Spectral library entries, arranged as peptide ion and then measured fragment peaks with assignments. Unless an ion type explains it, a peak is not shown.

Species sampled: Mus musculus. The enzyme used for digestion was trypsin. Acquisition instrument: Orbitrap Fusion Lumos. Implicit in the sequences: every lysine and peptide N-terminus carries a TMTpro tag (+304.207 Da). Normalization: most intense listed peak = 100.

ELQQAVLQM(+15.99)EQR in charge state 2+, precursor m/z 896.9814
[158.0920,12%] "y1-NH3+"
[175.1186,48%] "y1+"
[286.1502,13%] "y2-NH3+"
[303.1771,59%] "y2+"
[305.2140,35%] "cleaved tag"
[406.2619,19%] "a1+"
[414.2087,5%] "y3-H2O+"
[432.2202,21%] "y3+"
[434.2567,100%] "b1+"
[515.2565,10%] "y4-CH4SO+"
[519.3417,7%] "a2+"
[547.3401,40%] "b2+"
[643.3155,16%] "y5-CH4SO+"
[675.3990,37%] "b3+"
[756.3981,21%] "y6-CH4SO+"
[775.4609,5%] "a4+"
[803.4572,41%] "b4+"
[855.4651,11%] "y7-CH4SO+"
[864.9807,42%] "parent-CH4SO++"
[874.4953,49%] "b5+"
[926.5038,19%] "y8-CH4SO+"
[945.5681,7%] "a6+"
[973.5608,49%] "b6+"
[1054.5621,19%] "y9-CH4SO+"
[1086.6448,23%] "b7+"
[1182.6234,15%] "y10-CH4SO+"
[1214.7101,9%] "b8+"
[1295.7042,26%] "y11-CH4SO+"
[1359.6942,7%] "y11+"
How sure: 99%

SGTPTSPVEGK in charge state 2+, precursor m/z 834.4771
[305.2137,28%] "cleaved tag"
[326.1710,4%] "int. PVE"
[364.2522,5%] "a1+"
[392.2458,36%] "b1+"
[449.2669,23%] "b2+"
[451.3190,25%] "y1+"
[460.7688,4%] "y6++"
[482.2599,5%] "int. PTSPV"
[508.3405,55%] "y2+"
[522.3193,39%] "a3+"
[532.3032,6%] "b3-H2O+"
[550.3143,100%] "b3+"
[611.3021,3%] "int. PTSPVE"
[619.3709,9%] "y3-H2O+"
[637.3828,35%] "y3+"
[720.4174,7%] "a5+"
[730.4053,5%] "b5-H2O+"
[736.4506,6%] "y4+"
[748.4133,23%] "b5+"
[817.4377,13%] "b6-H2O+"
[920.5344,33%] "y6+"
[932.4933,4%] "b7+"
[1003.5759,8%] "y7-H2O+"
[1021.5856,5%] "y7+"
[1031.5642,18%] "b8+"
[1100.6191,8%] "y8-H2O+"
[1118.6342,68%] "y8+"
[1160.6079,21%] "b9+"
[1219.6837,4%] "y9+"
[1276.7028,11%] "y10+"
How sure: 99%